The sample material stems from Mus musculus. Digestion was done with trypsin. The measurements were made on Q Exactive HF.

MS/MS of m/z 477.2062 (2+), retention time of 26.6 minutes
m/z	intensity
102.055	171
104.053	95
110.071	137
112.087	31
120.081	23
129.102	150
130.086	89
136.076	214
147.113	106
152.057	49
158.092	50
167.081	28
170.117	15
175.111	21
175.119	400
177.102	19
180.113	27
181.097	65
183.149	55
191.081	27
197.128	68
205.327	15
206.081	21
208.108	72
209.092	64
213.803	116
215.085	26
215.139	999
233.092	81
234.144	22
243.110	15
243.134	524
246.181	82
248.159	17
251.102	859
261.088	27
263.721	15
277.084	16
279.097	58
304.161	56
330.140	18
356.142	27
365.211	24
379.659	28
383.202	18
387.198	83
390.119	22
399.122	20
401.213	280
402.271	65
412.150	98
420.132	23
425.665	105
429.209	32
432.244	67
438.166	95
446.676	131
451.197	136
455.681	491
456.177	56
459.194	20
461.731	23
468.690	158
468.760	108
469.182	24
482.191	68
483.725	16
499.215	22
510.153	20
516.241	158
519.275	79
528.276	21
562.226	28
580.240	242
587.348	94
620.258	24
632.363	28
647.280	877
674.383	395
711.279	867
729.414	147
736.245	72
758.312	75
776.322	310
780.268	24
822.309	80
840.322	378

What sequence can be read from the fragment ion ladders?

Precursor m/z 477.2062, charge 2+, neutral mass 952.398 Da.

For the y series, read from the C-terminus and start from water plus a proton (19.018):
y1 175.119: +156.101 = R
y2 304.161: +129.042 = E
y3 451.197: +147.036 = M(+15.99)
y4 580.240: +129.043 = E
y5 711.279: +131.039 = M
y6 840.322: +129.043 = E
Delta (MH+ - last y): 113.08 = L/I

Match = LEMEM[Oxidation]ER, mass (calc.) = 952.399 Da. The masses do not tell L from I, so that choice is not read from the ladders.

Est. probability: 99%
Matched peaks: 102.06 immonium E; 104.05 immonium M; 112.09 immonium R-17; 158.09 y1-17; 175.12 y1; 215.14 a2; 243.13 b2; 304.16 y2; 356.14 y5^2; 387.20 y3-64; 412.15 y6-17^2; 451.20 y3; 468.69 parent-17^2; 516.24 y4-64; 562.23 y4-18; 580.24 y4; 647.28 y5-64; 711.28 y5; 776.32 y6-64; 822.31 y6-18; 840.32 y6